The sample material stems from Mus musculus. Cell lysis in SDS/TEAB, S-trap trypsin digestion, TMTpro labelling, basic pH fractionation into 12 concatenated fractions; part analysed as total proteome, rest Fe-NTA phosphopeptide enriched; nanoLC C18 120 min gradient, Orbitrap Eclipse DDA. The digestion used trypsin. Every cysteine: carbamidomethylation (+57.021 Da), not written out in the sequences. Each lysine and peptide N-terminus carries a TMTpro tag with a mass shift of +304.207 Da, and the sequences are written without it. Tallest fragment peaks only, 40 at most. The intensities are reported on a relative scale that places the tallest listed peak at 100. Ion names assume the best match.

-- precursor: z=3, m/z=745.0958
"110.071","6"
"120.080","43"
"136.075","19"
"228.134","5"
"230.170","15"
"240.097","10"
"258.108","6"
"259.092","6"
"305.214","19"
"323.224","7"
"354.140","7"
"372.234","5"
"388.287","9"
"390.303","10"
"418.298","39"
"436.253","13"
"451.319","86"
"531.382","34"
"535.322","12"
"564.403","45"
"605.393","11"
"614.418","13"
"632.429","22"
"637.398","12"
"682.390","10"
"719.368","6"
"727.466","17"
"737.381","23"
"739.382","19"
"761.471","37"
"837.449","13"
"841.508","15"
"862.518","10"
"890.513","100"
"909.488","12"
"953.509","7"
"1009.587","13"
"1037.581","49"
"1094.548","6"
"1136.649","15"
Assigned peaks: 451.319 = y1+ +K; 564.403 = y2+ +L; 727.466 = y3+ +Y; 841.508 = y4+ +N; 418.298 = b1+ +I; 531.382 = b2+ +I; 632.429 = b3+ +T; 761.471 = b4+ +E; 890.513 = b5+ +E; 1037.581 = b6+ +F; 1136.649 = b7+ +V; 614.418 = b3-H2O+; 390.303 = a1+; 862.518 = a5+; 1009.587 = a6+; 228.134 = int. VQ; 259.092 = int. EE; 120.080 = imm(F); 136.075 = imm(Y); 305.214 = tag ion
Best match: IITEEFVQQNYLK 0.99
Theoretical neutral mass: 2232.2651 Da; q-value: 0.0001; Protein: Necdin (Ndn, P25233); Location: 238-250